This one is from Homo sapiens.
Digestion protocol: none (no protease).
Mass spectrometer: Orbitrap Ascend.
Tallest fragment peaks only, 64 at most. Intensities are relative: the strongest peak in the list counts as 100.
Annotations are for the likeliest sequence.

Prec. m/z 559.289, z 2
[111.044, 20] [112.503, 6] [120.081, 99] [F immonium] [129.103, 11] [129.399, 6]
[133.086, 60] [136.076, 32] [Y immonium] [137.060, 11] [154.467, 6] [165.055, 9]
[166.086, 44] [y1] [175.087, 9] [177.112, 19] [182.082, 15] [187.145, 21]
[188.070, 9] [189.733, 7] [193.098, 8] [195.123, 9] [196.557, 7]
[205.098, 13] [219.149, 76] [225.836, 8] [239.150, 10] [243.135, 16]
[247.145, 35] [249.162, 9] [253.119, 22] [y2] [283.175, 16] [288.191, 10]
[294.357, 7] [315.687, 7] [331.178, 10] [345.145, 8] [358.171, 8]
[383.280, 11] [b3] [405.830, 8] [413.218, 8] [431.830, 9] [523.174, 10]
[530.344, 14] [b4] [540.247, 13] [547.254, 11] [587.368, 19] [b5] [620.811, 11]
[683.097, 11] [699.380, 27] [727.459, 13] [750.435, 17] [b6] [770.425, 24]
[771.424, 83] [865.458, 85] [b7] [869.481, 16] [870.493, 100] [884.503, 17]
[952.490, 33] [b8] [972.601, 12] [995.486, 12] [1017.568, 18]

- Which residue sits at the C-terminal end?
  F, phenylalanine.

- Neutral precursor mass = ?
  Take the m/z, subtract 1.00728, multiply what remains by 2, and you get 1116.563 Da.

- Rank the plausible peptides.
  RLLFGYDSF
Estimated confidence: 99%
Other candidates: none found

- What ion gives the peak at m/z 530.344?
  m/z 530.344, ion b4, the first 4 residues (RLLF), charge 1+.

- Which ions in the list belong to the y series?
  y1 and y2.

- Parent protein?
  Choline transporter-like protein 3 (SLC44A3, Q8N4M1), residues 60 to 68.

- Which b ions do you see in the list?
  b3, b4, b5, b6, b7 and b8.